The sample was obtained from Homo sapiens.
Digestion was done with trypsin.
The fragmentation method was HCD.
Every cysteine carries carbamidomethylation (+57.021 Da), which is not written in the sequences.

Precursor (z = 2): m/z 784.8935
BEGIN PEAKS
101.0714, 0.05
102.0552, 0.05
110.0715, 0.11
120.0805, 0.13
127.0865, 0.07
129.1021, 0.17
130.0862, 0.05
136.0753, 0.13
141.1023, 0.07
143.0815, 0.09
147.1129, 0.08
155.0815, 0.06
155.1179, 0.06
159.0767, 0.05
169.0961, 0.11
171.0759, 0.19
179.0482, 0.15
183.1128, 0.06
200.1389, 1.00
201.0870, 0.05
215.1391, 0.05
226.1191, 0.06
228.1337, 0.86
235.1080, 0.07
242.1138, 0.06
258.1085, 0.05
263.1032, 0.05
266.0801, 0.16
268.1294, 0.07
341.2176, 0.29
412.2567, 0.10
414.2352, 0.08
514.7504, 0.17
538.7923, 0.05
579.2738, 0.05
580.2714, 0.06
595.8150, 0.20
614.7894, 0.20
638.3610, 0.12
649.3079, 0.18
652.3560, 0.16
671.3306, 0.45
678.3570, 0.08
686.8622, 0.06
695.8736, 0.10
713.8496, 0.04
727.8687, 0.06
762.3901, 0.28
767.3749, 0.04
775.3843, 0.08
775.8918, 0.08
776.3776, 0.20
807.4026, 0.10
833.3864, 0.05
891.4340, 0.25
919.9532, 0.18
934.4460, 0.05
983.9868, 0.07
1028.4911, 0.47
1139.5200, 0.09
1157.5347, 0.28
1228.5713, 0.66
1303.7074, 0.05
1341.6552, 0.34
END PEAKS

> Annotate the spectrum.
* 102.0552 = imm(E)
* 110.0715 = imm(H)
* 179.0482 = y1+
* 200.1389 = a2+
* 201.0870 = internal-AE
* 228.1337 = b2+
* 266.0801 = y2+
* 341.2176 = b3+
* 412.2567 = b4+
* 514.7504 = y8++
* 538.7923 = b9++
* 579.2738 = y9++
* 595.8150 = b10++
* 614.7894 = y10++
* 649.3079 = y5+
* 652.3560 = b11++
* 671.3306 = y11++
* 678.3570 = b6+
* 686.8622 = b12-H2O++
* 695.8736 = b12++
* 727.8687 = y12++
* 762.3901 = y6+
* 775.8918 = precursor-H2O++
* 776.3776 = precursor-NH3++
* 807.4026 = b7+
* 891.4340 = y7+
* 1028.4911 = y8+
* 1139.5200 = y9-H2O+
* 1157.5347 = y9+
* 1228.5713 = y10+
* 1303.7074 = b11+
* 1341.6552 = y11+

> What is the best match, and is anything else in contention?
1. NIIAEHEIRNISC | near certain, 99%

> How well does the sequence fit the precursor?
The deviation from the calculated m/z of 784.8961 is -3.3 ppm.